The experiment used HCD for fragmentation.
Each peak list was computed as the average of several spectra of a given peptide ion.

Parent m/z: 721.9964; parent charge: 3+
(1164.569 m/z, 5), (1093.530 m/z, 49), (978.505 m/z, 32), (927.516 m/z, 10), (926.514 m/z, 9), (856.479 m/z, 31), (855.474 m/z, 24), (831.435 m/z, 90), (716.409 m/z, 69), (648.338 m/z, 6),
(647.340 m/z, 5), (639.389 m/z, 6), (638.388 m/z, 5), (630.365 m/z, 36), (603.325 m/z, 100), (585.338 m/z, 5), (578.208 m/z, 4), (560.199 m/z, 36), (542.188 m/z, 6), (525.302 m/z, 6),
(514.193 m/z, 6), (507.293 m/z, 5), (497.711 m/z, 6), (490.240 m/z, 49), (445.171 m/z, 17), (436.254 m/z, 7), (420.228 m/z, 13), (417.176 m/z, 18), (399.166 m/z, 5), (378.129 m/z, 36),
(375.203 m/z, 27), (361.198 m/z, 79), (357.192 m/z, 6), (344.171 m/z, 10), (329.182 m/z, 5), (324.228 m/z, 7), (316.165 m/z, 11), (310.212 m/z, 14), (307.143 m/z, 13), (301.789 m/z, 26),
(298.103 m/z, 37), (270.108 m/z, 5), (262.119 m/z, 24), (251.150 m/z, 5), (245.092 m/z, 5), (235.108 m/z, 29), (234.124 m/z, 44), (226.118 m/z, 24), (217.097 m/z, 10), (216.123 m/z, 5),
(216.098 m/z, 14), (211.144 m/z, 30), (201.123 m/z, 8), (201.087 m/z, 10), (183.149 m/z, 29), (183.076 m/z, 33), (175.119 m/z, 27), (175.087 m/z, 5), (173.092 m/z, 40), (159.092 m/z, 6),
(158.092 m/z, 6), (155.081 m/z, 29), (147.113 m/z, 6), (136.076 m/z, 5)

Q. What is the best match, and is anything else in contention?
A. {"S[Phospho]EALAYREADFDILEWR": "high"}

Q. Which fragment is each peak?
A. 603.33: y4, 831.44: y6, 361.20: y2, 716.41: y5, 1093.53: y8, 490.24: y3, 173.09: int EA-CO, 378.13: int DFD, 183.08: int EA-H2O, 978.51: y7, 235.11: int AY, 175.12: y1, 344.17: y2-NH3, 201.09: int EA, 158.09: y1-NH3, 357.19: int REA, 159.09: imm W, 270.11: b3-H3PO4, 1164.57: y9, 136.08: imm Y

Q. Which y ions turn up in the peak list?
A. y1, y2, y3, y4, y5, y6, y7, y8 and y9.

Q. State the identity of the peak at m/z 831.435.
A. The signal at m/z 831.435 is annotated y6: the last 6 residues (DILEWR), charge 1+.

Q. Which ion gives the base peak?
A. Identity of m/z 603.325: y4 - the last 4 residues (LEWR), charge 1+.